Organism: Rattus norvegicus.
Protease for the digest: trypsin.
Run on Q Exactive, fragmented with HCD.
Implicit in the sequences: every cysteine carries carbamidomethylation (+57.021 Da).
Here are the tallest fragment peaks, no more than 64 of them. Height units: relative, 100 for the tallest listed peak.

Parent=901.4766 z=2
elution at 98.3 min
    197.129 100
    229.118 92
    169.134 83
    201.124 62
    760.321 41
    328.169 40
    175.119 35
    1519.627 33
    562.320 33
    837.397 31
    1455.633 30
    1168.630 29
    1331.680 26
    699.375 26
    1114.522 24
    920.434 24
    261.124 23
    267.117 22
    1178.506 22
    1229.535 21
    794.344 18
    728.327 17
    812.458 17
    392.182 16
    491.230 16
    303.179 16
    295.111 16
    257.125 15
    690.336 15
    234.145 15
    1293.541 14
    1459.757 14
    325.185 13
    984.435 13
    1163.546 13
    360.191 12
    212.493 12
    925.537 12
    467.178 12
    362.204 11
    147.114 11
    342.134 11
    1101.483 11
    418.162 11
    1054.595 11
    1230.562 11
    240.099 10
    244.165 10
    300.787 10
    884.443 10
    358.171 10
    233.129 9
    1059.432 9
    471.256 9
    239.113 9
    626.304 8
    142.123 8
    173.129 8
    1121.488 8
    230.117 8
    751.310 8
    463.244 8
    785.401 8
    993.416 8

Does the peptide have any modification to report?
Modifications to report: none.

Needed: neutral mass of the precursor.
First m/z − 1.00728, then × 2: 1800.939 Da.

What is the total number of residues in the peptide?
15 amino acid residues.

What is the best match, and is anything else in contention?
LTQQYNELLHSLQSK
Probability: 99%

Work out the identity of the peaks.
ion	m/z
y1	147.114
b2-H2O	197.129
y2	234.145
b3-H2O	325.185
int. TQQ	358.171
y3	362.204
b4	471.256
y5	562.320
y6	699.375
y13-H2O²⁺	785.401
y7	812.458
y8	925.537
y9	1054.595
y10	1168.630
y11	1331.680
y12	1459.757

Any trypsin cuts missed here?
Zero.

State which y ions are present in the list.
y1, y2, y3, y5, y6, y7, y8, y9, y10, y11 and y12.

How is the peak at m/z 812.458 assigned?
The m/z 812.458 peak is y7, meaning the last 7 residues (LHSLQSK), charge 1+.